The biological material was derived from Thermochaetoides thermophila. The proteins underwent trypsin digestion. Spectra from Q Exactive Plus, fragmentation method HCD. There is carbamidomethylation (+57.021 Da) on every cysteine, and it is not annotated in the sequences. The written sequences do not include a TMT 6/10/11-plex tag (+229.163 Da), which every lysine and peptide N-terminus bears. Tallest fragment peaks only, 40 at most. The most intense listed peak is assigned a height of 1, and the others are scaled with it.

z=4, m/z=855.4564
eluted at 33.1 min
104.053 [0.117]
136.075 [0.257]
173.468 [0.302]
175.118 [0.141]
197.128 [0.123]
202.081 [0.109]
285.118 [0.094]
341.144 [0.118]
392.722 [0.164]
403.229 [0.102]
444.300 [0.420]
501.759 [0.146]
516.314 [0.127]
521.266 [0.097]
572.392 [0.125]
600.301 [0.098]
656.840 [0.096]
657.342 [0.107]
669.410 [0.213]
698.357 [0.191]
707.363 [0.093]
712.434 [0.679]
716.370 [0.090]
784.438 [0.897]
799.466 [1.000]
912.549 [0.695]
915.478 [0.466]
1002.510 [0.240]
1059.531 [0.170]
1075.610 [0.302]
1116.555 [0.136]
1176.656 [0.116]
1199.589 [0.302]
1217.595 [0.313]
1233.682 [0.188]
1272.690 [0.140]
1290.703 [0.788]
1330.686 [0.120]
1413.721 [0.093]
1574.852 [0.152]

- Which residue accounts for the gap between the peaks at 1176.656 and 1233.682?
  The spacing of 57.026 matches glycine (G), whose residue mass is 57.021.

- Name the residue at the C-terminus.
  R, that is, arginine.

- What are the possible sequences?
  LTPQDMSGGTITVSNIGNIGGTYLSPVIVER
How sure: high, 99%

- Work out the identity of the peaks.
  104.05 is M immonium, 136.08 is Y immonium, 175.12 is y1, 197.13 is PV internal, 202.08 is SN internal, 341.14 is PQD internal, 403.23 is y3, 444.30 is b2, 516.31 is y4, 669.41 is b4, 712.43 is y6, 784.44 is b5, 799.47 is y7, 912.55 is y8, 915.48 is b6, 1002.51 is b7, 1059.53 is b8, 1075.61 is y9, 1116.56 is b9, 1176.66 is y10, 1199.59 is b10-18, 1217.60 is b10, 1233.68 is y11, 1272.69 is y12-18, 1290.70 is y12, 1330.69 is b11, 1413.72 is b12-18, 1574.85 is y15

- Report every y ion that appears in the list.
  y1, y3, y4, y6, y7, y8, y9, y10, y11, y12 and y15.